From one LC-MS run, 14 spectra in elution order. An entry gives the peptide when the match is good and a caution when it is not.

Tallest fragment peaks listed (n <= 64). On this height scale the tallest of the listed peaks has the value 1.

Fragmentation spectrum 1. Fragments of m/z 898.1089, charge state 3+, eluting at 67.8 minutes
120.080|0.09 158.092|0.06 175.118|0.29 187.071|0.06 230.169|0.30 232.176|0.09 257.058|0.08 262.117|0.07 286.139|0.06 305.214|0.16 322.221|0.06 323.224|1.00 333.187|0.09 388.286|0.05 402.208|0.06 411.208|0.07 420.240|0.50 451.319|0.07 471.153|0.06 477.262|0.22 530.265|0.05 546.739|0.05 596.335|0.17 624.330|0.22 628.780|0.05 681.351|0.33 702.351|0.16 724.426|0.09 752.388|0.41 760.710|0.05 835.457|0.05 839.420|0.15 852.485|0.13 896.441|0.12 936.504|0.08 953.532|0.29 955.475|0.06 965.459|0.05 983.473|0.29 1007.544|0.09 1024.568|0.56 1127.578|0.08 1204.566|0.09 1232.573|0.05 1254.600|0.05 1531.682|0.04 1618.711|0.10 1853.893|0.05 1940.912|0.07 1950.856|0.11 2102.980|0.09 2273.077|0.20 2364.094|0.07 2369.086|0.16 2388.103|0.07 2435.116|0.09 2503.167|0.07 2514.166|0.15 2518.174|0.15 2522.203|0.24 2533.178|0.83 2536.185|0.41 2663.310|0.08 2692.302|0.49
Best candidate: [TMTpro]-DDTSRYDERPGPSPLPHRDR, carrying a sodium ion in place of a proton (+21.982 Da) at an undetermined site
Certainty: 40%
Close rivals: none
Fragment ions: 158.09: y1-NH3+, 175.12: y1+, 305.21: whole tag, 420.24: b1+, 896.44: y15++, 1618.71: b11+, 2273.08: y19+, 2518.17: b19+, 2692.30: prec+

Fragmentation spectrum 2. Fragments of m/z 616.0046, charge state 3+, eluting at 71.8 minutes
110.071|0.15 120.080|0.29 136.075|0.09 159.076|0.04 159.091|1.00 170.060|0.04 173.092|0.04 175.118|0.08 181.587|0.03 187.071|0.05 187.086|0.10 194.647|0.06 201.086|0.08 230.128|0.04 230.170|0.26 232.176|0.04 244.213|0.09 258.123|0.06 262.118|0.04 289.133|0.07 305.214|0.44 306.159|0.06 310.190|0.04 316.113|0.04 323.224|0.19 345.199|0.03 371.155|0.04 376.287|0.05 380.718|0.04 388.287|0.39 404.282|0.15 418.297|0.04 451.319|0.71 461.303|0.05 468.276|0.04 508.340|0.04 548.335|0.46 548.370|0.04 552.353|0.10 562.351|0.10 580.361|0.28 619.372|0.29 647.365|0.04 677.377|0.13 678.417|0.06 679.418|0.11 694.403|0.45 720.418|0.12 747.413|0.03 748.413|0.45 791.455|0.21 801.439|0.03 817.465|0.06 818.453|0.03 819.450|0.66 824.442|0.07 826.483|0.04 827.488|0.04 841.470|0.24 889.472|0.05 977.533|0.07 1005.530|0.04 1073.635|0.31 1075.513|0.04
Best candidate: K[TMTpro]DAEAWFNEK[TMTpro]
Certainty: 95%
Close rivals: none
Fragment ions: 120.08: F immonium, 159.08: internal DA-CO, 159.09: W immonium, 173.09: internal AE-CO, 187.07: internal DA, 201.09: internal AE, 230.13: internal AW-CO, 258.12: internal AW, 262.12: internal FN, 305.21: whole tag, 310.19: b3++, 316.11: internal DAE, 451.32: y1+, 548.34: b2+, 562.35: y2-H2O+, 580.36: y2+, 619.37: b3+, 677.38: y3-NH3+, 694.40: y3+, 720.42: a4+, 748.41: b4+, 791.46: a5+, 801.44: b5-H2O+, 819.45: b5+, 824.44: y4-NH3+, 841.47: y4+, 977.53: a6+, 1005.53: b6+

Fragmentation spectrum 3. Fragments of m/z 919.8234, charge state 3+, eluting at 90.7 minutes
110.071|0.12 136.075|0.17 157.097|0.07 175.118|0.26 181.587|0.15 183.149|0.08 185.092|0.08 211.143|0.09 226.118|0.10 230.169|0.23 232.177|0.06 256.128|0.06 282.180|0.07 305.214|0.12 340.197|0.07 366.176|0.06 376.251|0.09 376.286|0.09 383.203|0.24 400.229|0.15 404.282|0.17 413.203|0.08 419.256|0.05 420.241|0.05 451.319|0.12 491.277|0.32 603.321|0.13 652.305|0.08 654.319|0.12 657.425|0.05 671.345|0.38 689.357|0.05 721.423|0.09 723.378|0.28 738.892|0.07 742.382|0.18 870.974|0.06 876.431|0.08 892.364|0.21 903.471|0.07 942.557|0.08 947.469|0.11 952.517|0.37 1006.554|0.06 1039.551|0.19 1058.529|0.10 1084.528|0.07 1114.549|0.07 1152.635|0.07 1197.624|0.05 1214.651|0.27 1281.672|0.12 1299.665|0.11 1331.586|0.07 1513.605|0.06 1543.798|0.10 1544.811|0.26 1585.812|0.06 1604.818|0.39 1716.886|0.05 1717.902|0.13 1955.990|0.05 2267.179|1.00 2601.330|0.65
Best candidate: [TMTpro]-ADGPRPSLDYVELSPLAPSSPQR with an M+1 precursor
Certainty: 99%
Close rivals: none
Fragment ions: 136.08: Y immonium, 175.12: y1+, 256.13: internal APS, 282.18: internal PLA, 305.21: whole tag, 376.25: b1+, 383.20: y3-NH3+, 400.23: y3+, 413.20: internal PSLD, 491.28: b2+, 654.32: y6-NH3+, 671.35: y6+, 742.38: y7+, 952.52: y9+, 1039.55: y10+, 1152.64: y11+, 1281.67: y12+, 1543.80: y14+, 1544.81: y14+ 13C, 1604.82: b12+, 1717.90: b13+, 1955.99: y18+

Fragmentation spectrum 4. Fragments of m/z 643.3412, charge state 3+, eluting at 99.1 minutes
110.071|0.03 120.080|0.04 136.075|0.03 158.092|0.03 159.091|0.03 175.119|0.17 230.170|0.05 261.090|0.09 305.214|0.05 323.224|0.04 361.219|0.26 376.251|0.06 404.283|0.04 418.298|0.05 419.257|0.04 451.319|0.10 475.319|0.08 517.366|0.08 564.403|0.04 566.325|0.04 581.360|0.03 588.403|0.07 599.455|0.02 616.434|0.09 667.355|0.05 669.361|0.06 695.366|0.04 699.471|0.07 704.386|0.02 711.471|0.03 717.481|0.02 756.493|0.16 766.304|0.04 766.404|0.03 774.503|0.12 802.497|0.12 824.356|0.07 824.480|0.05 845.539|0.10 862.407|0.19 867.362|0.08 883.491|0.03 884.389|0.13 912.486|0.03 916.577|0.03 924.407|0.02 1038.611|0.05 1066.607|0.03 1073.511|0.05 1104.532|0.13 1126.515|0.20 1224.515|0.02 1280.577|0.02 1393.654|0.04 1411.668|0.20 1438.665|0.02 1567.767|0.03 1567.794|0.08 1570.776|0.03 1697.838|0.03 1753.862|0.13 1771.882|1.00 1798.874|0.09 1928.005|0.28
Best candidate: [TMTpro]-AVLVDLEPGTMDSVR, carrying a sodium ion in place of a proton (+21.982 Da) at an undetermined site
Certainty: 90%
Close rivals: none
Fragment ions: 158.09: y1-NH3+, 175.12: y1+, 305.21: whole tag, 361.22: y3+, 376.25: b1+, 475.32: b2+, 588.40: b3+, 824.48: b5+, 862.41: y8+, 1038.61: a7+, 1066.61: b7+, 1104.53: y10+, 1224.52: y11-NH3+, 1567.79: b12+, 1928.01: prec+

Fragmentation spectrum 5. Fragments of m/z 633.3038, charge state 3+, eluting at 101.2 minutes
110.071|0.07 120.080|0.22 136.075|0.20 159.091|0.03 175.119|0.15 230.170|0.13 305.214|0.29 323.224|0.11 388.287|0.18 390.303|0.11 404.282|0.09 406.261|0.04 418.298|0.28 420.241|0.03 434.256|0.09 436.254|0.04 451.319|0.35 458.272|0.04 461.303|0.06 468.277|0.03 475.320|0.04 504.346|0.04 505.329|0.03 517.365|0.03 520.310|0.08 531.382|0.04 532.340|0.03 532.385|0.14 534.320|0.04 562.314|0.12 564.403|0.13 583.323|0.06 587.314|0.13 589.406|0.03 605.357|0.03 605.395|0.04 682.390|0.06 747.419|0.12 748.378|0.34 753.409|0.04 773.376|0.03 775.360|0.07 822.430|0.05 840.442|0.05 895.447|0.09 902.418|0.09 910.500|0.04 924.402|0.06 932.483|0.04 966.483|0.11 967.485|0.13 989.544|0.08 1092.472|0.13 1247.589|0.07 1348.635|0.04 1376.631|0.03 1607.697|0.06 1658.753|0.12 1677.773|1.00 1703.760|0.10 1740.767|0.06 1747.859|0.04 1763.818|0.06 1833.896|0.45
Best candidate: [TMTpro]-MFVLDEADEM[Oxidation]LSR + a sodium ion in place of a proton (+21.982 Da) (site open)
Certainty: 40%
Close rivals: none
Fragment ions: 120.08: F immonium, 175.12: y1+, 305.21: whole tag, 436.25: b1+, 458.27: y4-CH4SO+, 583.32: b2+, 587.31: y5-CH4SO+, 682.39: b3+, 773.38: y7-CH4SO+, 902.42: y8-CH4SO+, 932.48: b5+, 1247.59: b8+, 1348.64: a9+, 1376.63: b9+

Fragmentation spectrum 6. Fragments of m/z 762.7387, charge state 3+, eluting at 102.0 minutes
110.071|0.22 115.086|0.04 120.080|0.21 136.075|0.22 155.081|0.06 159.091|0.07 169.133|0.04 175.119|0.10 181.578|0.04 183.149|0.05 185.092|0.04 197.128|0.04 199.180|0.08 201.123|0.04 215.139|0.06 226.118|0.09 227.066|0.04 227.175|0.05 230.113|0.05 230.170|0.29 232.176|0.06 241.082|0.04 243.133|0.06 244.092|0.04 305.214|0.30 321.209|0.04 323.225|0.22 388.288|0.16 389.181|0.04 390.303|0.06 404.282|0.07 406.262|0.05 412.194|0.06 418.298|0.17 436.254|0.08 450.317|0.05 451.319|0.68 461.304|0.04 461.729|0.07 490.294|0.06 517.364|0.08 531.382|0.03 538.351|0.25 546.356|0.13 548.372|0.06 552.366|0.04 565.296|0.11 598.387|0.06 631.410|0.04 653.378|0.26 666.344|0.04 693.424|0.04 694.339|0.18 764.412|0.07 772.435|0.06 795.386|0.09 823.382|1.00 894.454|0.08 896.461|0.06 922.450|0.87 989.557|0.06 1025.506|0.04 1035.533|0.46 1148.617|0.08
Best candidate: [TMTpro]-MEEEVLLLEDQN[Deamidated]SK[TMTpro]
Certainty: 99%
Close rivals: none
Fragment ions: 199.18: internal LL-CO, 215.14: internal LE-CO, 227.18: internal LL, 243.13: internal LE, 244.09: internal DQ, 305.21: whole tag, 436.25: b1+, 451.32: y1+, 538.35: y2+, 565.30: b2+, 653.38: y3+, 666.34: a3+, 694.34: b3+, 764.41: y4-NH3+, 795.39: a4+, 823.38: b4+, 894.45: a5+, 896.46: y5+, 922.45: b5+, 1025.51: y6+, 1035.53: b6+, 1148.62: b7+

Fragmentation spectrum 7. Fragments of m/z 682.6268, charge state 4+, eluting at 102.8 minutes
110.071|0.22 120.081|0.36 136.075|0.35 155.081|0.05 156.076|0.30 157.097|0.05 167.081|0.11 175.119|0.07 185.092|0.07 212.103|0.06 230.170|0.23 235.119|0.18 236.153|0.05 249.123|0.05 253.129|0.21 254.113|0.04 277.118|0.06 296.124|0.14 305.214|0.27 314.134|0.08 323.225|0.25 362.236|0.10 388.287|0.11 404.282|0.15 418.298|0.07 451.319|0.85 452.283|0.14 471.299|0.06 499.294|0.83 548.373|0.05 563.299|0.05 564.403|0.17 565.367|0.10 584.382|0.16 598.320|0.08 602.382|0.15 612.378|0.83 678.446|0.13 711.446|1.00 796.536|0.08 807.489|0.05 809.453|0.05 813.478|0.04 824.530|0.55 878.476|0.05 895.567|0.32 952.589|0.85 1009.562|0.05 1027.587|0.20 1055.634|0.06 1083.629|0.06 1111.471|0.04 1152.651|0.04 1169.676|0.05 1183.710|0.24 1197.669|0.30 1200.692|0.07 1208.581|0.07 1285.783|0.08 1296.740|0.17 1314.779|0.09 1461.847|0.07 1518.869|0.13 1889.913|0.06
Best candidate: [TMTpro]-GHIVLAGMNVYPSEFENIK[TMTpro] with an M+1 precursor
Certainty: 99%
Close rivals: none
Fragment ions: 110.07: H immonium, 120.08: F immonium, 136.08: Y immonium, 157.10: internal PS-CO, 167.08: internal PS-H2O, 185.09: internal PS, 249.12: internal EF-CO, 277.12: internal EF, 296.12: internal PSE-H2O, 305.21: whole tag, 314.13: internal PSE, 362.24: b1+, 451.32: y1+, 471.30: a2+, 499.29: b2+, 564.40: y2+, 584.38: a3+, 612.38: b3+, 678.45: y3+, 711.45: b4+, 796.54: a5+, 807.49: y4+, 824.53: b5+, 895.57: b6+, 952.59: b7+, 1055.63: a8+, 1083.63: b8+, 1169.68: a9+, 1197.67: b9+, 1296.74: b10+

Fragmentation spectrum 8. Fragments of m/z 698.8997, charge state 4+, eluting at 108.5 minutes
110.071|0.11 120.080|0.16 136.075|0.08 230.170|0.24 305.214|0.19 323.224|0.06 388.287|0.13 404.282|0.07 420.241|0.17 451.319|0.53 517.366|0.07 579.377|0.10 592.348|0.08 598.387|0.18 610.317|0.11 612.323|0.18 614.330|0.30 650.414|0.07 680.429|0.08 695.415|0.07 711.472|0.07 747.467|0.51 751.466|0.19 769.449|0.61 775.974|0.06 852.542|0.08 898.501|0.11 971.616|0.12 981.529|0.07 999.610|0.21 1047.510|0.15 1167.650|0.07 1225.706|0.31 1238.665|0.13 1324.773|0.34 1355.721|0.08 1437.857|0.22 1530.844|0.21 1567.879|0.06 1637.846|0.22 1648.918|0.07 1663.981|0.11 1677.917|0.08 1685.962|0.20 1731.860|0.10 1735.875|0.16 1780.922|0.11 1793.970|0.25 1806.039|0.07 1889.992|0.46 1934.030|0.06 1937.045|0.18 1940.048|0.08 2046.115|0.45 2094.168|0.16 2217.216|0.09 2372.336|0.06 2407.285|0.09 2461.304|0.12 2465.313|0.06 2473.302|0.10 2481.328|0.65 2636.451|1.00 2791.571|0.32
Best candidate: [TMTpro]-DK[TMTpro]FPEVIINFPDPAQK[TMTpro] with a sodium ion in place of a proton (+21.982 Da); the site is not settled
Certainty: 90%
Close rivals: none
Fragment ions: 120.08: F immonium, 305.21: whole tag, 420.24: b1+, 451.32: y1+, 579.38: y2+, 650.41: y3+, 747.47: y4+, 775.97: b8++, 852.54: b2+, 971.62: a3+, 981.53: y6+, 999.61: b3+, 1225.71: b5+, 1324.77: b6+, 1355.72: y9+, 1437.86: b7+, 1567.88: y11+, 1793.97: y13+, 2046.12: b12+

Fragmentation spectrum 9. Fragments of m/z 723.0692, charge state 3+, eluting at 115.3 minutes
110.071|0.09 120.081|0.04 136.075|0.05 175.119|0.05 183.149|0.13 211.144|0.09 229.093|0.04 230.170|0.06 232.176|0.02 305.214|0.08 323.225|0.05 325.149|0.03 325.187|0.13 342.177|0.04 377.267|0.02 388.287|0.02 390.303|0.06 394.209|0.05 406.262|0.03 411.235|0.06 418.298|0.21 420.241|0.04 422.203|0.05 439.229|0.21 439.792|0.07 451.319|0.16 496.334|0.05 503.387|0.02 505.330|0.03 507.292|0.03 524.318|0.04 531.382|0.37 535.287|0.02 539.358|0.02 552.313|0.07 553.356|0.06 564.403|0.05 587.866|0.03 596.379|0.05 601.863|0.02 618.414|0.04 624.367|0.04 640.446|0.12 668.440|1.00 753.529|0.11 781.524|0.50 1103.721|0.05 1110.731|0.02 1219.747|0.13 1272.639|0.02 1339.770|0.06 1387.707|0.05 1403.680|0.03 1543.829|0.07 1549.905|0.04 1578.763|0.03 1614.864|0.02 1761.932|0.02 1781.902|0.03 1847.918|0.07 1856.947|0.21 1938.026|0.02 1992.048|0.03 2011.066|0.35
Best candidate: [TMTpro]-TFAPEEISAMVLTK[TMTpro] plus a sodium ion in place of a proton (+21.982 Da), site not determined
Certainty: 40%
Close rivals: none
Fragment ions: 120.08: F immonium, 305.21: whole tag, 406.26: b1+, 451.32: y1+, 624.37: b3+, 1272.64: b9+, 1403.68: b10+, 1543.83: y11+, 1614.86: y12+, 1761.93: y13+

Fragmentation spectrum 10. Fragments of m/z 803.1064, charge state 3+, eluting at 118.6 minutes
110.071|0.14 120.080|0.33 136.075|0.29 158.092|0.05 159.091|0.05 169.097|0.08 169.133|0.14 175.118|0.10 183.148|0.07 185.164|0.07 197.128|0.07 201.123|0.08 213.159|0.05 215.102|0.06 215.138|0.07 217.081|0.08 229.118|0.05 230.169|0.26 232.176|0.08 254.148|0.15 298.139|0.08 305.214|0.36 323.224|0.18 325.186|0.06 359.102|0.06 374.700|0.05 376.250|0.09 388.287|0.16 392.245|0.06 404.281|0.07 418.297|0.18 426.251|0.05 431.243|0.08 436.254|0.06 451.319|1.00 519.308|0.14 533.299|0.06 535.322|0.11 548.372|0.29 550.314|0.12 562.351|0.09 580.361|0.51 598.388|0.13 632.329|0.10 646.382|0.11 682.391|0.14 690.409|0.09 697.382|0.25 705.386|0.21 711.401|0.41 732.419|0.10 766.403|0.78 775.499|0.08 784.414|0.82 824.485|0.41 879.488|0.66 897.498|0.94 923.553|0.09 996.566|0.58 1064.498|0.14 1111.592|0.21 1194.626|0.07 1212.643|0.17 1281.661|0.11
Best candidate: no confident match

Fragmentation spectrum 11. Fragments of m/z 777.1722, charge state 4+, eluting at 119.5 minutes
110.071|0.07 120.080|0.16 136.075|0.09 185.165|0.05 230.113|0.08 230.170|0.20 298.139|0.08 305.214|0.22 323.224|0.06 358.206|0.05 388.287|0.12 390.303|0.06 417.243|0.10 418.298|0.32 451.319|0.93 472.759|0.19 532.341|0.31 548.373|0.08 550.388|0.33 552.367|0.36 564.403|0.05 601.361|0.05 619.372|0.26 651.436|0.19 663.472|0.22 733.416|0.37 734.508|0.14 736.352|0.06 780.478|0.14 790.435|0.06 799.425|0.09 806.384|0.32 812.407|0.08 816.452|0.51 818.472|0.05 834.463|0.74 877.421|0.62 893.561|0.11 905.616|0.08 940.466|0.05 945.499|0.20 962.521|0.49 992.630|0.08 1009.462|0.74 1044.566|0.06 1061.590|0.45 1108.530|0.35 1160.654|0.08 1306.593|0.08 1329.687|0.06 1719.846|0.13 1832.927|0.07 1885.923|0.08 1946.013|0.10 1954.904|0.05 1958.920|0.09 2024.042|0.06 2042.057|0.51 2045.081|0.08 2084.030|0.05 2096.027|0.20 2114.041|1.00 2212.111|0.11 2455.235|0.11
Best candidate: [TMTpro]-LNSNTQVVLLSATMPSDVLEVTK[TMTpro] with a calcium ion in place of two protons (+37.947 Da); the site is not settled
Certainty: 90%
Close rivals: none
Fragment ions: 230.11: internal TQ, 305.21: whole tag, 390.30: a1+, 418.30: b1+, 451.32: y1+, 532.34: b2+, 552.37: y2+, 601.36: b3-H2O+, 619.37: b3+, 651.44: y3+, 733.42: b4+, 780.48: y4+, 816.45: b5-H2O+, 834.46: b5+, 893.56: y5+, 945.50: b6-NH3+, 962.52: b6+, 992.63: y6+, 1044.57: b7-NH3+, 1061.59: b7+, 1160.65: b8+, 1329.69: y9+, 1719.85: y13+, 1832.93: y14+, 1946.01: y15+, 2045.08: y16+, 2096.03: b17-H2O+, 2114.04: b17+, 2455.24: b20+

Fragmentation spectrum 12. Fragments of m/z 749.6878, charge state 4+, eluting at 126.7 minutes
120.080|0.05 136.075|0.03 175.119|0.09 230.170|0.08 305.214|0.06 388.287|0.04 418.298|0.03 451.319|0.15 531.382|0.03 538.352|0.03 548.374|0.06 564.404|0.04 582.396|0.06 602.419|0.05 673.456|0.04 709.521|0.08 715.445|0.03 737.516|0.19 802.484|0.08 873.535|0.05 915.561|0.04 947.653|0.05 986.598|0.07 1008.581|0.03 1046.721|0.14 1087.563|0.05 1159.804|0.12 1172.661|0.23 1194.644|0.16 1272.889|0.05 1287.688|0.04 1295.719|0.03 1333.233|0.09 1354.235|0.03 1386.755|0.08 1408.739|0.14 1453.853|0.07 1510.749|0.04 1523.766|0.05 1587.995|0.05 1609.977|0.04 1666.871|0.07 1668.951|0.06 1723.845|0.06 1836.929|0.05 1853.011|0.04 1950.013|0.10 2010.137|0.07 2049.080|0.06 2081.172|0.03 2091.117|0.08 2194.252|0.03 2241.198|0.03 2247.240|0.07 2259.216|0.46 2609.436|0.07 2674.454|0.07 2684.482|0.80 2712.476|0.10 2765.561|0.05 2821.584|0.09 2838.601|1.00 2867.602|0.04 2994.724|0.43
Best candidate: [TMTpro]-K[TMTpro]PLVIIAEDVDGEALSTLVLNR, carrying a sodium ion in place of a proton (+21.982 Da) at an undetermined site
Certainty: 90%
Close rivals: none
Fragment ions: 175.12: y1+, 305.21: whole tag, 709.52: a1+, 715.45: y6+, 737.52: b1+, 802.48: y7+, 915.56: y8+, 947.65: b3+, 986.60: y9+, 1046.72: b4+, 1159.80: b5+, 1172.66: y11+, 1272.89: b6+, 1287.69: y12+, 1386.76: y13+, 1523.77: y14+, 1609.98: b9+, 1723.85: y16+, 1836.93: y17+, 1950.01: y18+, 2010.14: b13+, 2049.08: y19+, 2081.17: b14+, 2194.25: b15+, 2241.20: y21-H2O+, 2259.22: y21+

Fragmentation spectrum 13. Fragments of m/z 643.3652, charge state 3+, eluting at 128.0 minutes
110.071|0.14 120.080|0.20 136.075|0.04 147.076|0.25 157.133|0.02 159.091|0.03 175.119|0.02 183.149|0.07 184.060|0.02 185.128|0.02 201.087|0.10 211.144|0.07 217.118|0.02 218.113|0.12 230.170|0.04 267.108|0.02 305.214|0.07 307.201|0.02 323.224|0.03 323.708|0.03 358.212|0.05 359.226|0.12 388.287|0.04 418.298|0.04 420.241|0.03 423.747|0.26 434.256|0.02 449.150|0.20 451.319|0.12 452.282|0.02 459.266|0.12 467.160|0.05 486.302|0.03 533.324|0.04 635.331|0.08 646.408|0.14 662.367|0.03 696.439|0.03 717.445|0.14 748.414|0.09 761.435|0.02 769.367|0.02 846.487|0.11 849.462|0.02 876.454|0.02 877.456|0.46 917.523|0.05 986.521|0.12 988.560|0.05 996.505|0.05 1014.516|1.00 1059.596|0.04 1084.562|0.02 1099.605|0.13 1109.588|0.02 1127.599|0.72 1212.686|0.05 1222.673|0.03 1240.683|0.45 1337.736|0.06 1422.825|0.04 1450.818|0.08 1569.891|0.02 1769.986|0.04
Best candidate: [TMTpro]-DNTIEHLLPLFLAQ
Certainty: 99%
Close rivals: none
Fragment ions: 110.07: H immonium, 120.08: F immonium, 147.08: y1+, 157.13: internal LA-CO, 183.15: internal LP-CO, 185.13: internal LA, 201.09: y2-NH3+, 211.14: internal LP, 218.11: y2+, 267.11: internal EH, 305.21: whole tag, 358.21: internal PLF, 420.24: b1+, 635.33: b3+, 748.41: b4+, 849.46: a5+, 877.46: b5+, 986.52: a6+, 996.51: b6-H2O+, 1014.52: b6+, 1099.61: a7+, 1109.59: b7-H2O+, 1127.60: b7+, 1212.69: a8+, 1222.67: b8-H2O+, 1240.68: b8+, 1337.74: b9+, 1422.83: a10+, 1450.82: b10+

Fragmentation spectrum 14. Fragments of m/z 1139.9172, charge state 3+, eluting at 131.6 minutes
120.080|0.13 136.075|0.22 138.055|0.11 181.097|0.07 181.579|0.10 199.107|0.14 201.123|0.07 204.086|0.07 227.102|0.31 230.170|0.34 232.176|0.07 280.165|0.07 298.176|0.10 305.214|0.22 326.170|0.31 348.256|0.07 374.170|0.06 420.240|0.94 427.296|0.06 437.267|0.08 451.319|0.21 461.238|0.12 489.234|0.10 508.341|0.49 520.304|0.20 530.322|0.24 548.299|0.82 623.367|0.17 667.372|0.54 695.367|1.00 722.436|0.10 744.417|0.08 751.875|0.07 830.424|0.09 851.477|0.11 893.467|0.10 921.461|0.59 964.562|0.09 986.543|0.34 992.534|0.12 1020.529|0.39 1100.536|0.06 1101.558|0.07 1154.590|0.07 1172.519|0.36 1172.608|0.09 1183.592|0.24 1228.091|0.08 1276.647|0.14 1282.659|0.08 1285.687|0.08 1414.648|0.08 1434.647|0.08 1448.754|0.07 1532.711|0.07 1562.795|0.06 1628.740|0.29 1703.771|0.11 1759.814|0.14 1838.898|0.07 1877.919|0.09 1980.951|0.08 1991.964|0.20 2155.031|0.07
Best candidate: [TMTpro]-DQFPEVYVPTVFENYIADIEVDGK[TMTpro], carrying a sodium ion in place of a proton (+21.982 Da) at an undetermined site
Certainty: 90%
Close rivals: none
Fragment ions: 120.08: F immonium, 136.08: Y immonium, 181.10: internal PT-H2O, 199.11: internal PT, 201.12: internal TV, 227.10: internal PE, 280.17: internal VPT-H2O, 298.18: internal VPT, 305.21: whole tag, 326.17: internal PEV, 374.17: internal FPE, 420.24: b1+, 451.32: y1+, 461.24: internal YVPT, 489.23: internal PEVY, 508.34: y2+, 520.30: a2+, 548.30: b2+, 623.37: y3+, 667.37: a3+, 695.37: b3+, 722.44: y4+, 893.47: a5+, 921.46: b5+, 986.54: y6+, 992.53: a6+, 1020.53: b6+, 1154.59: y8-H2O+, 1172.61: y8+, 1183.59: b7+, 1282.66: b8+, 1285.69: y9+, 1448.75: y10+, 1562.80: y11+, 1838.90: y13+

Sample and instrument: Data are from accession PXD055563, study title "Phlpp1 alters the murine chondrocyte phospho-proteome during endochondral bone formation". The sample is from Mus musculus. Sample details: material: chondrocytes; extract: total protein (unenriched); fraction: 12. Cleavage enzyme: trypsin. The mass spectrometer used for acquisition was Orbitrap Fusion Lumos.